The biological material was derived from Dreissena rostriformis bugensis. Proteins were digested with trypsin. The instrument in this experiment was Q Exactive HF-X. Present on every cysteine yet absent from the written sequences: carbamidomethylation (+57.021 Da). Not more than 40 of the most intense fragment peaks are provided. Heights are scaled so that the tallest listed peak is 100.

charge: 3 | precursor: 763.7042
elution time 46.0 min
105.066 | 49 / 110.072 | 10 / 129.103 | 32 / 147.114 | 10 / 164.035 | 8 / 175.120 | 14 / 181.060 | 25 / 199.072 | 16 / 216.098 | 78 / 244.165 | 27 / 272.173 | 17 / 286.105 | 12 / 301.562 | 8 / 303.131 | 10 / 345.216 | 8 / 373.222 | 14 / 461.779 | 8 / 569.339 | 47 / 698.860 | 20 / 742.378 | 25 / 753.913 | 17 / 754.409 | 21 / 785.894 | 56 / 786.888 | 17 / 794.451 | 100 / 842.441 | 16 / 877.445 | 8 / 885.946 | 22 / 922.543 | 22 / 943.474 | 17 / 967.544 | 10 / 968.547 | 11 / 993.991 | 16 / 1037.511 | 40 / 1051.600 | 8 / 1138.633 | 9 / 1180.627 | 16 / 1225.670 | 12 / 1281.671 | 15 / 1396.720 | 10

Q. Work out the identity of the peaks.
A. 175.120 y1 +R, 272.173 y2 +P, 373.222 y3 +T, 569.339 y5 +PV, 794.451 y7 +PQ, 922.543 y8 +K, 461.779 y8^2, 1051.600 y9 +E, 1138.633 y10 +S, 1225.670 y11 +S, 1396.720 y13 +GN, 698.860 y13^2, 742.378 y14^2 +S, 785.894 y15^2 +S, 842.441 y16^2 +L, 885.946 y17^2 +S, 943.474 y18^2 +D, 993.991 y19^2 +T, 1037.511 y20^2 +S, 216.098 b2 +SQ, 303.131 b3 +S, 877.445 y17-NH3^2, 199.072 b2-NH3, 286.105 b3-NH3

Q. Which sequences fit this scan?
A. SQSTDSLSSGNSSEKPQPVTPR [secure]